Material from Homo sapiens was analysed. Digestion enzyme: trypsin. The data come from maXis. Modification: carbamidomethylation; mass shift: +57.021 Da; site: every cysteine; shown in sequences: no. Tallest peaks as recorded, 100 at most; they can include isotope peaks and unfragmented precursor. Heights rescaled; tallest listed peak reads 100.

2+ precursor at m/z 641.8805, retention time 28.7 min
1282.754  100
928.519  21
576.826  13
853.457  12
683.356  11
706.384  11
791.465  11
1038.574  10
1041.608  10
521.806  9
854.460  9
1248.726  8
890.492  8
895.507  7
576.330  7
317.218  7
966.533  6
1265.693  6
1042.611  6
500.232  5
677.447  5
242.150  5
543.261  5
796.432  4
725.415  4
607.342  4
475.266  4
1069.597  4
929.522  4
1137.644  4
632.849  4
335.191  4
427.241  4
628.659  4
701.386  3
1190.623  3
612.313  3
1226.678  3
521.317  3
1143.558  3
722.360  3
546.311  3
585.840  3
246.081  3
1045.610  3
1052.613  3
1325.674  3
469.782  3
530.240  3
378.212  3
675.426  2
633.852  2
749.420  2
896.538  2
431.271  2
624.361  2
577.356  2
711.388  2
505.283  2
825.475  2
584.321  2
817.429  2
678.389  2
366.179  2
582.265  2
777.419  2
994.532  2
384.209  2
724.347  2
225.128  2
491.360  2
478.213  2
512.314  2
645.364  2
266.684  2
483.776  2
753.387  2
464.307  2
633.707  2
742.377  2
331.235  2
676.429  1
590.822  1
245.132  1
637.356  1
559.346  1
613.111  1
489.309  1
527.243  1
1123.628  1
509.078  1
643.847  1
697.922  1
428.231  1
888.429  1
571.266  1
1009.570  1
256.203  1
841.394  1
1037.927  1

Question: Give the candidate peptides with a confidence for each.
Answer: LQLHDVFIAVK 99%

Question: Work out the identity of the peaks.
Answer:
ion	m/z
b2	242.15
y3	317.22
int LHD	366.18
b4-NH3	475.27
b8++	483.78
y9++	521.32
y10-H2O++	576.33
y10-NH3++	576.83
a6	678.39
b6	706.38
y7	791.47
b7	853.46
b7 isotope	854.46
y8	928.52
y8 isotope	929.52
b8	966.53
y9	1041.61
y9 isotope	1042.61
prec	1282.75